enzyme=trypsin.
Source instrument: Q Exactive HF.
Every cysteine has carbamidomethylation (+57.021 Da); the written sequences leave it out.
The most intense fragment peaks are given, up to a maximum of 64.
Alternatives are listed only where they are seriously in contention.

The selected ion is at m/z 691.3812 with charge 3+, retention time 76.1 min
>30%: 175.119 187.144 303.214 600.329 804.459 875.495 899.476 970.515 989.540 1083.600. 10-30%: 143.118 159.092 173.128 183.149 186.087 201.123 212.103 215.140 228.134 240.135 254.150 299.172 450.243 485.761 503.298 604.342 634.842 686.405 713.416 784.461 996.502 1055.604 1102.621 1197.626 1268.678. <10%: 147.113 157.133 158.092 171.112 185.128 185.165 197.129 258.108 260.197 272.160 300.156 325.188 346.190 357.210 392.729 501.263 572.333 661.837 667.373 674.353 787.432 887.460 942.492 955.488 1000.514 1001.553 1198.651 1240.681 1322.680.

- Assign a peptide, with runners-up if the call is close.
  VRMNVLADALNAISTAEKR, very high, 99%

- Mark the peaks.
  int. LA-CO 157.133, y1-NH3+ 158.092, int. IS-CO 173.128, y1+ 175.119, int. LA 185.128, int. NA 186.087, int. IS 201.123, int. LN 228.134, int. AIS-H2O 254.150, int. ADA 258.108, int. AIS 272.160, int. ALN 299.172, int. LAD 300.156, y2+ 303.214, y6++ 346.190, b6++ 357.210, b7++ 392.729, b8++ 450.243, b9++ 485.761, b4+ 501.263, y4+ 503.298, a5+ 572.333, b5+ 600.329, y5+ 604.342, b12++ 634.842, y6-NH3+ 674.353, b6+ 713.416, y7-NH3+ 787.432, y7+ 804.459, y8+ 875.495, b8+ 899.476, b9+ 970.515, y9+ 989.540, a10+ 1055.604, b10+ 1083.600, y10+ 1102.621, a12+ 1240.681, b12+ 1268.678

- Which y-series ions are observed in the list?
  y1, y2, y4, y5, y6, y7, y8, y9 and y10.

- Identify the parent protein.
  40S ribosomal protein S15a (DPMN_024297, A0A9D4LNM8), residues 2 to 20.